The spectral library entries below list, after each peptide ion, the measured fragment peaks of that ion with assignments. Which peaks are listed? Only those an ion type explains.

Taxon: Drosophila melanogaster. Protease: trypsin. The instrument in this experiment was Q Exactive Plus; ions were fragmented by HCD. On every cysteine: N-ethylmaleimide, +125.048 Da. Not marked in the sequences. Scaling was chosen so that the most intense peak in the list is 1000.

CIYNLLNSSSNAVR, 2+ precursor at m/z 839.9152
1. 136.076 | 336 "Imm-Y"
2. 175.119 | 335 "y1"
3. 200.140 | 53 "internal-NL-28"
4. 201.069 | 63 "a1"
5. 228.134 | 97 "internal-NL"
6. 274.187 | 76 "y2"
7. 278.114 | 168 "internal-YN"
8. 314.153 | 433 "a2"
9. 342.149 | 711 "b2"
10. 345.225 | 66 "y3"
11. 391.198 | 60 "internal-IYN"
12. 459.266 | 94 "y4"
13. 477.216 | 78 "a3"
14. 505.212 | 178 "b3"
15. 546.299 | 103 "y5"
16. 591.261 | 91 "a4"
17. 619.255 | 337 "b4"
18. 633.332 | 208 "y6"
19. 720.363 | 344 "y7"
20. 732.339 | 995 "b5"
21. 817.380 | 123 "y8-17"
22. 834.407 | 928 "y8"
23. 930.463 | 128 "y9-17"
24. 947.490 | 1000 "y9"
25. 1043.558 | 56 "y10-17"
26. 1060.576 | 273 "y10"
27. 1174.618 | 240 "y11"
28. 1320.657 | 56 "y12-17"
29. 1337.682 | 115 "y12"
Confidence: very strong, 99%

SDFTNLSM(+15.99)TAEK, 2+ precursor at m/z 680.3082
1. 102.055 | 92 "Imm-E"
2. 120.081 | 1000 "Imm-F"
3. 129.102 | 309 "y1-18"
4. 130.087 | 109 "y1-17"
5. 147.113 | 214 "y1"
6. 175.072 | 63 "a2"
7. 203.066 | 153 "b2"
8. 216.098 | 59 "internal-TN"
9. 221.128 | 71 "internal-FT-28"
10. 228.134 | 50 "internal-NL"
11. 249.124 | 88 "internal-FT"
12. 258.145 | 59 "y2-18"
13. 347.193 | 38 "y3"
14. 350.135 | 133 "b3"
15. 433.173 | 63 "b4-18"
16. 448.240 | 67 "y4"
17. 451.182 | 96 "b4"
18. 565.224 | 42 "b5"
19. 570.273 | 42 "y10-18(2+)"
20. 579.281 | 44 "y10(2+)"
21. 595.278 | 38 "y5"
22. 618.308 | 130 "y6-64"
23. 661.287 | 42 "b6-17"
24. 671.304 | 56 "parent-18(2+)"
25. 682.308 | 478 "y6"
26. 731.390 | 52 "y7-64"
27. 795.392 | 197 "y7"
28. 845.436 | 104 "y8-64"
29. 909.435 | 228 "y8"
30. 946.488 | 41 "y9-64"
31. 1010.483 | 202 "y9"
Confidence: very strong, 99%

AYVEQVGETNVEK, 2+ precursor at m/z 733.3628
1. 101.071 | 52 "Imm-Q"
2. 102.055 | 33 "Imm-E"
3. 129.102 | 152 "y1-18"
4. 136.076 | 246 "Imm-Y"
5. 147.113 | 112 "y1"
6. 201.123 | 104 "internal-VE-28"
7. 207.113 | 368 "a2"
8. 228.135 | 45 "internal-QV"
9. 229.118 | 209 "internal-VE"
10. 235.108 | 863 "b2"
11. 240.098 | 80 "internal-EQ-18"
12. 258.108 | 138 "internal-EQ"
13. 258.145 | 59 "y2-18"
14. 276.156 | 81 "y2"
15. 334.176 | 305 "b3"
16. 339.167 | 47 "internal-VEQ-18"
17. 357.177 | 167 "internal-VEQ"
18. 375.224 | 56 "y3"
19. 392.182 | 45 "internal-YVE"
20. 435.224 | 57 "a4"
21. 463.219 | 118 "b4"
22. 489.266 | 65 "y4"
23. 493.251 | 51 "y9-18(2+)"
24. 520.242 | 37 "internal-YVEQ"
25. 590.316 | 137 "y5"
26. 591.277 | 135 "b5"
27. 616.314 | 53 "y11(2+)"
28. 719.358 | 67 "y6"
29. 776.378 | 1000 "y7"
30. 875.448 | 493 "y8"
31. 985.493 | 60 "y9-18"
32. 986.478 | 178 "y9-17"
33. 1003.505 | 308 "y9"
34. 1114.534 | 82 "y10-18"
35. 1132.549 | 376 "y10"
36. 1231.615 | 254 "y11"
Confidence: very strong, 99%